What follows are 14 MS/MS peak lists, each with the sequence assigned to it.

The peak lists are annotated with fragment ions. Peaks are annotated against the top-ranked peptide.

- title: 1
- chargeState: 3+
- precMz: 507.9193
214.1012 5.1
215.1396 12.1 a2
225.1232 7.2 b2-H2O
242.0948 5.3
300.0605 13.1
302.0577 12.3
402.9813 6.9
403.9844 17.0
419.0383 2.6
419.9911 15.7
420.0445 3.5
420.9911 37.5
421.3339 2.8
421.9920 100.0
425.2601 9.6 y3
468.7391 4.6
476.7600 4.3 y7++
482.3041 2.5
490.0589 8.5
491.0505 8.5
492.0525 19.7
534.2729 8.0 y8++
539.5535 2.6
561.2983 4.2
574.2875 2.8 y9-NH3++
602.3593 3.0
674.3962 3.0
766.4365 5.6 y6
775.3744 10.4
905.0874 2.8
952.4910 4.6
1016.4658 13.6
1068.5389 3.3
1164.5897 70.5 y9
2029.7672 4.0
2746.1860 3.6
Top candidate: EIDPDWNNIHIR
Confidence: 0.90
Error: -0.7 ppm; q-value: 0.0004; Protein match: DNA 3'-5' helicase II (DT376_02095, A0A367MH91)

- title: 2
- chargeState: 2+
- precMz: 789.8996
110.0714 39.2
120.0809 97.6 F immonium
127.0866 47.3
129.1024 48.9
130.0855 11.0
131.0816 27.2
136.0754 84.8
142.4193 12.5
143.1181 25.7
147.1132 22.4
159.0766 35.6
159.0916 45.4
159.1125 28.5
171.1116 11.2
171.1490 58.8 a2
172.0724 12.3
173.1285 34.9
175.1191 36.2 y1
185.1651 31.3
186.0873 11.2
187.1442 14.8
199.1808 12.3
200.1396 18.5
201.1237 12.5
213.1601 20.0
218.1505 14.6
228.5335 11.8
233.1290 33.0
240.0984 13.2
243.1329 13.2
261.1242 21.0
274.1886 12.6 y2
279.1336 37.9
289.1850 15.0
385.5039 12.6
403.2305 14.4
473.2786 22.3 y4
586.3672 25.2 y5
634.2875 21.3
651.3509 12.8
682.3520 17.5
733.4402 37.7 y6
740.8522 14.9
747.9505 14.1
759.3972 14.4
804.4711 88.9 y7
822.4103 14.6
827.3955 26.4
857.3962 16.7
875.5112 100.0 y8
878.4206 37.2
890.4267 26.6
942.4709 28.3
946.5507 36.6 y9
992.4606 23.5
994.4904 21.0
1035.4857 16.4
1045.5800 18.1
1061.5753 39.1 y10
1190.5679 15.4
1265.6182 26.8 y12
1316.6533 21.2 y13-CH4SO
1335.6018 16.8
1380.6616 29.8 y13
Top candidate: VVDGM[+15.9949]DAAAFIQAVR
Confidence: 0.99
Error: -1.6 ppm; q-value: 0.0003; Protein match: Lipoamide acyltransferase component of branched-chain alpha-keto acid dehydrogenase complex (bkdB, Q9I1M0)

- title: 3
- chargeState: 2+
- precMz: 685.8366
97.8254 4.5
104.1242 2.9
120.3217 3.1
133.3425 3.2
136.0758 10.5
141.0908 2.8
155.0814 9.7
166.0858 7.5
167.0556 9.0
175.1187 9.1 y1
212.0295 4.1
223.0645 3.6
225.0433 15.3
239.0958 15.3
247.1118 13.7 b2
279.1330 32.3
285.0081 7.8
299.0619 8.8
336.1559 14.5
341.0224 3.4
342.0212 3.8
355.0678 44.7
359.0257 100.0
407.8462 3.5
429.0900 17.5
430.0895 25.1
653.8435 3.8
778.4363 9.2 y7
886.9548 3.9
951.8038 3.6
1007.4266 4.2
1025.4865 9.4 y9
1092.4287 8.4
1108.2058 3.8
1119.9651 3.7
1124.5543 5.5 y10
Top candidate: VM[+15.9949]VC[+57.0215]SPGLAHQR
Confidence: 0.90
Error: -0.6 ppm; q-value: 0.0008; Protein match: Arginine deiminase (arcA, P13981)

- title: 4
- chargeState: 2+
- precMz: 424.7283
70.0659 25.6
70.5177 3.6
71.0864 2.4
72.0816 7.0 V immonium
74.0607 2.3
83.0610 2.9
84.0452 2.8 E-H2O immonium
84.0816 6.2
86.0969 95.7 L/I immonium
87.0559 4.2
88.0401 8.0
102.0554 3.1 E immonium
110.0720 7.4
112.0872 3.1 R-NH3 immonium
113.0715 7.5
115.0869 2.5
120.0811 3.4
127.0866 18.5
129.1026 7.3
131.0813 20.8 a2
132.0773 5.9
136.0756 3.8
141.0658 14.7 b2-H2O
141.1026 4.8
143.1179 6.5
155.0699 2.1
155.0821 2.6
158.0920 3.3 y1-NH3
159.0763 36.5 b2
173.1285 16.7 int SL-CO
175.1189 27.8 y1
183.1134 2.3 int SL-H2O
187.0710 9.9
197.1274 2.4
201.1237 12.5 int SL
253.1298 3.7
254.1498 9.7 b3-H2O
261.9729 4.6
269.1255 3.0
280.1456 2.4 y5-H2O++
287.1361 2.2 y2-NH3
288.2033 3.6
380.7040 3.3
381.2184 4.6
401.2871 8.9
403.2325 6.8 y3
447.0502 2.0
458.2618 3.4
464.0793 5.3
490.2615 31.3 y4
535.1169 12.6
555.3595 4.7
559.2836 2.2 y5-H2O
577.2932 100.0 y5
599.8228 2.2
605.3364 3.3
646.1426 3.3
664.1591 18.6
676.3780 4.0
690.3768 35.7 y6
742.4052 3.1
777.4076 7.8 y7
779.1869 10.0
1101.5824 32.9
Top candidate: ASLSSVER
Confidence: 0.99
Error: +2.5 ppm; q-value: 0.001

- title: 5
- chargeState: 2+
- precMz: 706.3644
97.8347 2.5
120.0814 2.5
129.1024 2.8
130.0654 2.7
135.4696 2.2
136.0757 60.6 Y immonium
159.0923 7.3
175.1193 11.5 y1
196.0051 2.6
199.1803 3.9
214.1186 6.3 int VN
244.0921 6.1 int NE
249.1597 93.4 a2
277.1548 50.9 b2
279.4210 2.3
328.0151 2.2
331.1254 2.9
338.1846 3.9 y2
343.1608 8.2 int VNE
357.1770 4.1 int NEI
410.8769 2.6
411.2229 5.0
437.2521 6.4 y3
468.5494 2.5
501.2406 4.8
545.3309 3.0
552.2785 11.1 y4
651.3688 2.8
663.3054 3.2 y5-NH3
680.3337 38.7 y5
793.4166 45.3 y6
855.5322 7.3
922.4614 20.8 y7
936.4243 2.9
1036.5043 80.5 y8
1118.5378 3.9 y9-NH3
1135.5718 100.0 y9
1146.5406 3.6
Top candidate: YIVNEIQDVYR
Confidence: 0.99
Error: -0.1 ppm; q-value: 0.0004; Protein match: DNA-directed RNA polymerase subunit beta' (rpoC, Q9HWC9)

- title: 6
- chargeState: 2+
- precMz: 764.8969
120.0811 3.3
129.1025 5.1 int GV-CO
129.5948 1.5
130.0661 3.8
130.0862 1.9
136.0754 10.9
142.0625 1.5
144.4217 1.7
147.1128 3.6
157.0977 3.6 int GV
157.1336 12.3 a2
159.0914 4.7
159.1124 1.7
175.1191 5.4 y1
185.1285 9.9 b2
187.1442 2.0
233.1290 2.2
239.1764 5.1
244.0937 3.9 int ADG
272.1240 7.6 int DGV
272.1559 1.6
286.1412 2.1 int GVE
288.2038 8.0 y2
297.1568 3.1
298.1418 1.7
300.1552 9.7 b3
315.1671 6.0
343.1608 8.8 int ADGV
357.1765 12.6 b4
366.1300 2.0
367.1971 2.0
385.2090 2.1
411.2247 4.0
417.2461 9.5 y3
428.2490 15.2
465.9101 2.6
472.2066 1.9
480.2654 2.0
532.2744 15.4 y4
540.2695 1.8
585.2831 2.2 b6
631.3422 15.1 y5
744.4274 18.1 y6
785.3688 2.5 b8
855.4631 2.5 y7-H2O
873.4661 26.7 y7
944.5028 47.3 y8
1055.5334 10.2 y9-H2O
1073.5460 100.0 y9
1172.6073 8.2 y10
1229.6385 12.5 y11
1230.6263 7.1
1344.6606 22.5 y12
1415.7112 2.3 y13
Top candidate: LADGVEAELVDELR
Confidence: 0.99
Error: +0.8 ppm; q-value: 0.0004; Protein match: Glutamine--fructose-6-phosphate aminotransferase [isomerizing] (glmS, Q9HT25)

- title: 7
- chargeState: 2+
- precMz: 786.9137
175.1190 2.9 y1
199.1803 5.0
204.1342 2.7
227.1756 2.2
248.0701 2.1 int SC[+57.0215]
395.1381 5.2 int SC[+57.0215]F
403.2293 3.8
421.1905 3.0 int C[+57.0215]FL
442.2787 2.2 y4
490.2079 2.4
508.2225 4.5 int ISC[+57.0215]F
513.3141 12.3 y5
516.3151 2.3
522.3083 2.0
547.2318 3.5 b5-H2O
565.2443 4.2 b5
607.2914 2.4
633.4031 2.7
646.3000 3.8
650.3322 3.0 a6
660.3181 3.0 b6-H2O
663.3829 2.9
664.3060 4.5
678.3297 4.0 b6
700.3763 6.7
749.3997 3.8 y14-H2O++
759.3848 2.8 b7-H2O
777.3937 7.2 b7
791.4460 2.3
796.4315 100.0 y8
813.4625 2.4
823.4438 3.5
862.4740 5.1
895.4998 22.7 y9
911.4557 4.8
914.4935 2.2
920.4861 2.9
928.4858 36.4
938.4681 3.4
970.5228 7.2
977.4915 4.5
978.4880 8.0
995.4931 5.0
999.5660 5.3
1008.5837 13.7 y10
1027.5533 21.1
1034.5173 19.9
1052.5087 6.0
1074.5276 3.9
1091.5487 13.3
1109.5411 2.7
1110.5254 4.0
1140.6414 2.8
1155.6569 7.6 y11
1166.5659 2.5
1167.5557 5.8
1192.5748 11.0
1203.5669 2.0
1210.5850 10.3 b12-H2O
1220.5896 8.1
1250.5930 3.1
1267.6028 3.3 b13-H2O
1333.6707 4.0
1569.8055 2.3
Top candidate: GISC[+57.0215]FLVPADAPGIR
Confidence: 0.99
Error: -0.1 ppm; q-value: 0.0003

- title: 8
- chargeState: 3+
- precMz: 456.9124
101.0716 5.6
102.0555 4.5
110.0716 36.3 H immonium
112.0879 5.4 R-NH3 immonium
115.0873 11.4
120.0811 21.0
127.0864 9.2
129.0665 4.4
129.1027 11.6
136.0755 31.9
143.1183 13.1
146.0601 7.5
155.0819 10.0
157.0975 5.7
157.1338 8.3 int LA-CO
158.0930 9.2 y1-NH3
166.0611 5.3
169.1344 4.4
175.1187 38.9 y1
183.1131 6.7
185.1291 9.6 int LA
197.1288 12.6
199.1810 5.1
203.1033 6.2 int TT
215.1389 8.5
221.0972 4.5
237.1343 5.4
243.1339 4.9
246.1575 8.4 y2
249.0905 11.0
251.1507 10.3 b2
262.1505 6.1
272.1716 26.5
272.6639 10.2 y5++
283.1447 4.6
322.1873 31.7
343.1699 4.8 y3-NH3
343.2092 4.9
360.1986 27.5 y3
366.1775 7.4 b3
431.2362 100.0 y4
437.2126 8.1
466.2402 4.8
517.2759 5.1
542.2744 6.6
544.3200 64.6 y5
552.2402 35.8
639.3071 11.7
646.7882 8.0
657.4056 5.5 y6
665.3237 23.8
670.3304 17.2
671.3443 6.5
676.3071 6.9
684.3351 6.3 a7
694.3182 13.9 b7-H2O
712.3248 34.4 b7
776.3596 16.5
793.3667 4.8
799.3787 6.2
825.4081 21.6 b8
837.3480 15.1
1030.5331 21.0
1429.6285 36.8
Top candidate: LHDSTTGLLANAR
Confidence: 0.99
Error: -0.3 ppm; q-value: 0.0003

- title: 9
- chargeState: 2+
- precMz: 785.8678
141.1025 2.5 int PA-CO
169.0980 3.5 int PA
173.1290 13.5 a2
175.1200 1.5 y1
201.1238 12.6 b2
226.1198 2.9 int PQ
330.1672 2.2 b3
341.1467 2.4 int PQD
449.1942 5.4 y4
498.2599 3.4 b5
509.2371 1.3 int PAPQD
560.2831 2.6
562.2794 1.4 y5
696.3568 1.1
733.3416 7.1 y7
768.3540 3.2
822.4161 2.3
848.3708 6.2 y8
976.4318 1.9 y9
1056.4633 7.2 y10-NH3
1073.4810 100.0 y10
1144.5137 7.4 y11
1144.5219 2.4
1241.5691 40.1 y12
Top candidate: SLEPAPQDGNLGC[+57.0215]GR
Confidence: 0.99
Error: +0.3 ppm; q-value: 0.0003; Protein match: Phosphogluconate dehydratase (edd, P31961)

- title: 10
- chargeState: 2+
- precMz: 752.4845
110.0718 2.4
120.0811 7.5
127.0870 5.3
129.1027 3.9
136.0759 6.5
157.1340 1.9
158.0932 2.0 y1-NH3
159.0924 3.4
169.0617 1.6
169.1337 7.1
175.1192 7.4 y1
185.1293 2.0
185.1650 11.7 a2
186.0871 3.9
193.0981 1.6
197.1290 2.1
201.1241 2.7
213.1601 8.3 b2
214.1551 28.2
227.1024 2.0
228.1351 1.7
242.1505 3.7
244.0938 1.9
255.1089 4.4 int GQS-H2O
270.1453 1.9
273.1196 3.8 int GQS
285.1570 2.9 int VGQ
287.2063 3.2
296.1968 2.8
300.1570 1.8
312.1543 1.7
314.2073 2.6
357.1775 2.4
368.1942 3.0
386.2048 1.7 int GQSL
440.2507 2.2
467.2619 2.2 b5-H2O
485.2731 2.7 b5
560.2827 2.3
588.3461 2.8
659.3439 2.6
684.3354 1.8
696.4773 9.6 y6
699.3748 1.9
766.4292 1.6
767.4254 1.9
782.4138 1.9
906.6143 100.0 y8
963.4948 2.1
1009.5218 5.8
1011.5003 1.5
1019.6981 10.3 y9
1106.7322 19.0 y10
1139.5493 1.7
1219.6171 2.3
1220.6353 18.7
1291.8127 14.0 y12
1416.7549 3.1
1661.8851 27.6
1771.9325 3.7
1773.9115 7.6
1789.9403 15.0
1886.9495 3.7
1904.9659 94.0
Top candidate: LVGQSLPLPVILVR
Confidence: 0.90
Error: -0.3 ppm; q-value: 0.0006

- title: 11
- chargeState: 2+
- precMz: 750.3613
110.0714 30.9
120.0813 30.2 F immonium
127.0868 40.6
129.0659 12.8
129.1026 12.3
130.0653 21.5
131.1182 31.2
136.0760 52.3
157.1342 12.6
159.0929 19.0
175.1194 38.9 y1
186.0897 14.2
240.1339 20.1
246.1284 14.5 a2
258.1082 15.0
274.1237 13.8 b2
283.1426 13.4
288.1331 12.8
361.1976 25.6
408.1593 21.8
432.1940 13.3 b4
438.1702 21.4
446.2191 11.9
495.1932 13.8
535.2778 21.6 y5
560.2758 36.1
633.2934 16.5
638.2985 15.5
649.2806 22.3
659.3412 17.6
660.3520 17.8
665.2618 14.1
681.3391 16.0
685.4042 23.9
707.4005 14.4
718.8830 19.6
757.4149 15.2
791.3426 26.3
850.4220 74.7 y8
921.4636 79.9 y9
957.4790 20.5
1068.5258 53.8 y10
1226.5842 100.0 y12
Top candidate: LC[+57.0215]GTFATDVTTASR
Confidence: 0.90
Error: -0.4 ppm; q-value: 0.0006

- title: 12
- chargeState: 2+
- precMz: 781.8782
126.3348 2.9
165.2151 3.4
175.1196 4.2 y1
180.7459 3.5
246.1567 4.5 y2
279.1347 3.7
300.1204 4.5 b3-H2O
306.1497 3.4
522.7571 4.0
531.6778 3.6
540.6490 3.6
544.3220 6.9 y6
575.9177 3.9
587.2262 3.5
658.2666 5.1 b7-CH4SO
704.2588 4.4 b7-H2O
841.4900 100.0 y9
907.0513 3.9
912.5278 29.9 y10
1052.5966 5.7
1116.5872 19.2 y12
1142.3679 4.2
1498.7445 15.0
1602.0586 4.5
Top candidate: TSEEGM[+15.9949]APLSGAAVAR
Confidence: 0.90
Error: +0.8 ppm; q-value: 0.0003

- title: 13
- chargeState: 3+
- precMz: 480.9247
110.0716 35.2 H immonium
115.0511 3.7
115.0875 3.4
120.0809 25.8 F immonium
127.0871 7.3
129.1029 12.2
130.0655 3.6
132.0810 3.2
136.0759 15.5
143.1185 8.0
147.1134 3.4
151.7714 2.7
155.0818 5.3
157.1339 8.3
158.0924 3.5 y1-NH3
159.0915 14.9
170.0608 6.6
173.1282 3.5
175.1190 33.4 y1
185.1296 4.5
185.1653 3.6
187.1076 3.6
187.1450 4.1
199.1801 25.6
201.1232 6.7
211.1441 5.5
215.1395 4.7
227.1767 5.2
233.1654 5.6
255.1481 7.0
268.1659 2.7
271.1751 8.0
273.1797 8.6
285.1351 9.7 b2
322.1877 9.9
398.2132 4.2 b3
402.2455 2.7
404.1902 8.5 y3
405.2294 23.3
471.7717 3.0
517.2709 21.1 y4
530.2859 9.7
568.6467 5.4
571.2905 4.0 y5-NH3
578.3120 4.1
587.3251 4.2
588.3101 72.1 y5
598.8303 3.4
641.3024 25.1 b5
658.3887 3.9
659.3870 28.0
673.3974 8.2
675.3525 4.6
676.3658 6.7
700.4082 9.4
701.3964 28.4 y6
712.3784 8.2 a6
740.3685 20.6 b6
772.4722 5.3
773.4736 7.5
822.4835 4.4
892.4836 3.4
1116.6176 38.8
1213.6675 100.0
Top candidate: FHIDQVLALNDR
Confidence: 0.99
Error: +0.1 ppm; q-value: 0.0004; Protein match: 3-(3-hydroxydecanoyloxy)decanoate synthase (rhlA, Q51559)

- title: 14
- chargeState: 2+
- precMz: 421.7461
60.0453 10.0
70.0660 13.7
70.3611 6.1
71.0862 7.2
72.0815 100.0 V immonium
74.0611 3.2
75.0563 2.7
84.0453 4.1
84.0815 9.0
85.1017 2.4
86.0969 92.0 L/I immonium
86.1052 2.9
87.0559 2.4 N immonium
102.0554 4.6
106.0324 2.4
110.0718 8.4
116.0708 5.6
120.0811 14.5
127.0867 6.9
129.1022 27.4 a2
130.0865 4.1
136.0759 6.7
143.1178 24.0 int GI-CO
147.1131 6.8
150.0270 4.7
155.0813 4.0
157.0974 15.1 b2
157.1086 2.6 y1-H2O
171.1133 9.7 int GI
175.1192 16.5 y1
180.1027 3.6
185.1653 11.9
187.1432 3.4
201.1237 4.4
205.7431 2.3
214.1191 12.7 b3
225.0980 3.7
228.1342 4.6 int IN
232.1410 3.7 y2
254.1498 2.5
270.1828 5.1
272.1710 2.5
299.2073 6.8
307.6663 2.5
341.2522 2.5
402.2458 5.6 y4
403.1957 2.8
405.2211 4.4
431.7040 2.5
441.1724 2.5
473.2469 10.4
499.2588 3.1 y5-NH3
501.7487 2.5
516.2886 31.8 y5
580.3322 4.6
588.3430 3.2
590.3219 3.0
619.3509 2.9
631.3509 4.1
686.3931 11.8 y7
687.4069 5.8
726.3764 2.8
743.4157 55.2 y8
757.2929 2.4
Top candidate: VGGINGIGR
Confidence: 0.99
Error: +0.8 ppm; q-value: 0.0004; Protein match: Argininosuccinate synthase (argG, Q9HY84)

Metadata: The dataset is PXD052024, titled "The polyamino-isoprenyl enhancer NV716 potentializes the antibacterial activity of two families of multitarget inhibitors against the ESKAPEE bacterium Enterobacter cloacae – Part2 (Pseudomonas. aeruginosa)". The sample material stems from Pseudomonas aeruginosa BWHPSA046. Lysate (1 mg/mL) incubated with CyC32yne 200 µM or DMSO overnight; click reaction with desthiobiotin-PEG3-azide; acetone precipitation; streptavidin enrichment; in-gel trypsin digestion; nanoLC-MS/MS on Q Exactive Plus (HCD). The sample was digested using trypsin. Instrument = Q Exactive Plus. Charge deconvolution was applied to those fragments whose charge was readable.